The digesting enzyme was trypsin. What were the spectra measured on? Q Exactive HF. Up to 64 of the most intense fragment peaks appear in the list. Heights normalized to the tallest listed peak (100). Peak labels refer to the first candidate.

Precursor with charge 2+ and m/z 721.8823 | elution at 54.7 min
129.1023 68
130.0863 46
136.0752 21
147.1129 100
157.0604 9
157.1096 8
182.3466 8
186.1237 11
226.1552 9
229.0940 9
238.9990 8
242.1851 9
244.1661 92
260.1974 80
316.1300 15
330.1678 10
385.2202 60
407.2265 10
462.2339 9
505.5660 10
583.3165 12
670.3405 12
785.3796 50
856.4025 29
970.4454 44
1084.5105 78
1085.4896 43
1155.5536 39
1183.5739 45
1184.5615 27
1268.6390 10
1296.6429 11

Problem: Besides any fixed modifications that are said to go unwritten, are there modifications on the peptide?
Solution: No reportable modification.

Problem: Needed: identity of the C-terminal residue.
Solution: Lysine, i.e. K.

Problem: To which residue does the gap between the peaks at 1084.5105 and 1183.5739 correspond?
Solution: The separation is 99.0634, consistent with valine (V) at residue mass 99.0684.

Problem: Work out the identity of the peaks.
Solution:
mz,ion
147.1129,y1+
260.1974,y2+
385.2202,b3+
583.3165,b5+
670.3405,b6+
785.3796,b7+
856.4025,b8+
970.4454,b9+
1084.5105,b10+
1183.5739,b11+
1296.6429,b12+
129.1023,y1-H2O+
130.0863,y1-NH3+
242.1851,y2-H2O+
1268.6390,y12-H2O+
229.0940,NN internal

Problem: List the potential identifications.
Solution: RVEPTSDANNVLK (almost certain)